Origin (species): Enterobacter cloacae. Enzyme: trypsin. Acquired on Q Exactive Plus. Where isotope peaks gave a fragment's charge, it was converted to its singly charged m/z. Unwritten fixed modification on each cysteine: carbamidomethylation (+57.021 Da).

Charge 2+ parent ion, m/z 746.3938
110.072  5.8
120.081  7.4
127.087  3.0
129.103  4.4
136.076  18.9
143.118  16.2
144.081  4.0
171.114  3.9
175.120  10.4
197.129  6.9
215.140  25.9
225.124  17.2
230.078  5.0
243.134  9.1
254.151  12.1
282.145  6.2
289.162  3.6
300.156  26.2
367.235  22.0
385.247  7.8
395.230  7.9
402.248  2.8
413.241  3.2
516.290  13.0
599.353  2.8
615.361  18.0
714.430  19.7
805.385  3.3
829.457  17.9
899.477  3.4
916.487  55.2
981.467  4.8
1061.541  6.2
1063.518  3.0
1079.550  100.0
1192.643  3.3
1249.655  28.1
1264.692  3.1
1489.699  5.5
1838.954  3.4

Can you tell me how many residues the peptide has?
Its length is 13 residues.

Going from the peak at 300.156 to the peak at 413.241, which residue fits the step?
Observed 113.085, residue mass 113.084, matched to leucine or isoleucine (L/I).

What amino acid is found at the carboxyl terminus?
It is arginine (R).

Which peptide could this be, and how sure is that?
ELGIYSDVVNLNR
Reliability: 0.99
Other possibilities: nothing close

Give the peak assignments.
- y1, 175.12
- y2, 289.16
- y3, 402.25
- y4, 516.29
- y5, 615.36
- y6, 714.43
- y7, 829.46
- y8, 916.49
- y9, 1079.55
- y10, 1192.64
- y11, 1249.66
- b2, 243.13
- b3, 300.16
- b4, 413.24
- y9-H2O, 1061.54
- b2-H2O, 225.12
- b3-H2O, 282.15
- b4-H2O, 395.23
- a2, 215.14
- a4, 385.25
- internal LG-CO, 143.12
- internal LG, 171.11
- immonium Y, 136.08

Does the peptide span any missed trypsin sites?
Missed sites: 0.